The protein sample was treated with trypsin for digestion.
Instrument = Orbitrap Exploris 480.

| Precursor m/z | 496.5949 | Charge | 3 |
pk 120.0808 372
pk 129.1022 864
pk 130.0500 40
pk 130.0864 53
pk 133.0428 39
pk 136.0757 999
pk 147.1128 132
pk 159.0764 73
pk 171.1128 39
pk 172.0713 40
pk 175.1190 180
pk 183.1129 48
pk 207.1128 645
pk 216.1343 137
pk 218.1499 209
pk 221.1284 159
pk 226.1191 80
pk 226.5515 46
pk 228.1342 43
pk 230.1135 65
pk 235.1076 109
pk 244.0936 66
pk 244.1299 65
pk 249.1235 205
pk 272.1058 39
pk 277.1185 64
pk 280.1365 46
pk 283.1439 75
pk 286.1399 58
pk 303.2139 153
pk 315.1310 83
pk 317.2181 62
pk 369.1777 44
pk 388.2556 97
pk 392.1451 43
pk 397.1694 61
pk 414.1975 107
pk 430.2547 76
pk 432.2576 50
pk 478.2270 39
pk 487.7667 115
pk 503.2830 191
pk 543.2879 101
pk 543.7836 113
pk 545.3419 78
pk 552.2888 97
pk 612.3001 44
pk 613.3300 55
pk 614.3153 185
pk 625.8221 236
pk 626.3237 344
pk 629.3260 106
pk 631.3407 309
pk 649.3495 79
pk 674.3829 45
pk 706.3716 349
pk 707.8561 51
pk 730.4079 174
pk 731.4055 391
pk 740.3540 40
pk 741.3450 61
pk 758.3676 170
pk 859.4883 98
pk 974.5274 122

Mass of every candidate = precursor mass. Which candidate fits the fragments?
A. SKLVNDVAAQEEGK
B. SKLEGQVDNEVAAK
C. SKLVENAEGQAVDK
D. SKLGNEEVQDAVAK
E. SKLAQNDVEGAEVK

Answer: D
b and y ion matches: 2 for A, 5 for B, 2 for C, 10 for D and 4 for E.

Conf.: almost certain, 99%
Peak identities: y(1)-H2O (129.10), y(6) (631.34), y(2) (218.15), y(5) (503.28), y(6)-NH3 (614.32), y(7) (730.41), b(7) (758.37), b(2) (216.13), y(1) (147.11), int LGNE (414.20), b(6) (629.33), y(4) (388.26), int QDA (315.13), y(3) (317.22), b(7)-NH3 (741.35), int DAV (286.14), y(6)-H2O (613.33), y(1)-NH3 (130.09), b(6)-NH3 (612.30), b(7)-H2O (740.35)
Another precursor seems to contribute: AYFEDKGELEKR/3 at m/z 495.58, with y(1) (175.12), b(2) (235.11), y(2) (303.21), y(3) (432.26), y(4) (545.34), y(5) (674.38), y(6) (731.41), y(8) (974.53)